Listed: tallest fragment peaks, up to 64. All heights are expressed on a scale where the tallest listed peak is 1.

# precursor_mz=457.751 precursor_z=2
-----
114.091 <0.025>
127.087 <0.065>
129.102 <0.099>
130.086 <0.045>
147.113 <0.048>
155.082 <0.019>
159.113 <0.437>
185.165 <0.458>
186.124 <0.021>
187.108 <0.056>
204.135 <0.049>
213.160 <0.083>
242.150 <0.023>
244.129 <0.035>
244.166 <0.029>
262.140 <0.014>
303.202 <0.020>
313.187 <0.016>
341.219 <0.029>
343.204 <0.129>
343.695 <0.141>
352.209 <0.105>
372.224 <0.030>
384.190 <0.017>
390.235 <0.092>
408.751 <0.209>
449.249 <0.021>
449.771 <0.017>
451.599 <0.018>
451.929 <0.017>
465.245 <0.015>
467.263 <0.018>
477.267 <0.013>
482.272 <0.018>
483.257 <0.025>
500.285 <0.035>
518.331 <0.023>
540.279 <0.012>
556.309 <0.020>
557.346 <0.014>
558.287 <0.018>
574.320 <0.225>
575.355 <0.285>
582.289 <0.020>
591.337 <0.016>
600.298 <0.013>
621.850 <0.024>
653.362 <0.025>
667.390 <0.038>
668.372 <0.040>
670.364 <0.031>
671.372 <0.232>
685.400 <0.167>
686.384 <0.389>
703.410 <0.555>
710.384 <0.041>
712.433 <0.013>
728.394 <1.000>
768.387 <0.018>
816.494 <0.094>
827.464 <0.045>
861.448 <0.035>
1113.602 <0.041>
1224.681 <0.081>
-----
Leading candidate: SVGPPSKDK (confidence 0.99)
PTMs: none; Molecular formula: C39H67N11O14; Matched intensity: 41%; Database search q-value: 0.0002
Peak assignments:
129.102 y1-H2O
130.086 y1-NH3
147.113 y1
159.113 a2
187.108 b2
244.129 b3
262.140 y2
313.187 internal PSK
372.224 y3-H2O
390.235 y3
477.267 y4
556.309 y5-H2O
574.320 y5
653.362 b7
671.372 y6
710.384 y7-H2O
728.394 y7
768.387 b8
827.464 y8

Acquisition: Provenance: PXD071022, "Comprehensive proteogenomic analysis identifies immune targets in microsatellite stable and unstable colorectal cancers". The sample was taken from Homo sapiens. Peptides analyzed as is, no protease digest. Instrument = Orbitrap Ascend.